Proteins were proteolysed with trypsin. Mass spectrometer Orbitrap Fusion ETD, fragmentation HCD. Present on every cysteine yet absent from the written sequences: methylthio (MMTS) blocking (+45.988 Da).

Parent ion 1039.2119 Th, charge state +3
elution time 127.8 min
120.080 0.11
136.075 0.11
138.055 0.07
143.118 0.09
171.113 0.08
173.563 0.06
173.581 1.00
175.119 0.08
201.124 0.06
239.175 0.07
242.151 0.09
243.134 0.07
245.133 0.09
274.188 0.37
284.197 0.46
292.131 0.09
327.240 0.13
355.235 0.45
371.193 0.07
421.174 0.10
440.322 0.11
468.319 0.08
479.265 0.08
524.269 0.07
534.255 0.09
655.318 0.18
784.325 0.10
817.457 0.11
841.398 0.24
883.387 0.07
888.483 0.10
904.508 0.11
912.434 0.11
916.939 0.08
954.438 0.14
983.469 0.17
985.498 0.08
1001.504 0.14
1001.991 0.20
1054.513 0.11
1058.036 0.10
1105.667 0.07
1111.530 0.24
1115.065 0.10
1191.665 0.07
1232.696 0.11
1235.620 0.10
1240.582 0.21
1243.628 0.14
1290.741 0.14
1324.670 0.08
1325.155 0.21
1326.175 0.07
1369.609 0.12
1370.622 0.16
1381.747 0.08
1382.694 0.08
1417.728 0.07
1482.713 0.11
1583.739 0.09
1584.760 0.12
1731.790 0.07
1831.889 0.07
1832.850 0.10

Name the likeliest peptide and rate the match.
{"GLLAIYQELLGLTFTLEEGAAAWHEDVR": "99%"}

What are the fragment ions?
120.080 is immonium F, 136.075 is immonium Y, 143.118 is a2, 171.113 is b2, 175.119 is y1, 243.134 is internal EL, 274.188 is y2, 284.197 is b3, 292.131 is internal YQ, 327.240 is a4, 355.235 is b4, 371.193 is internal QEL, 421.174 is internal YQE, 440.322 is a5, 468.319 is b5, 534.255 is internal IYQE, 655.318 is y5, 841.398 is y6, 888.483 is b8, 912.434 is y7, 983.469 is y8, 1054.513 is y9, 1058.036 is y19 2+, 1111.530 is y10, 1240.582 is y11, 1324.670 is y23 2+, 1369.609 is y12, 1370.622 is y12 13C, 1482.713 is y13, 1583.739 is y14

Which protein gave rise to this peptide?
Thimet oligopeptidase (Thop1, Q8C1A5), residues 368 to 395.

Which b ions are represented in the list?
b2, b3, b4, b5 and b8.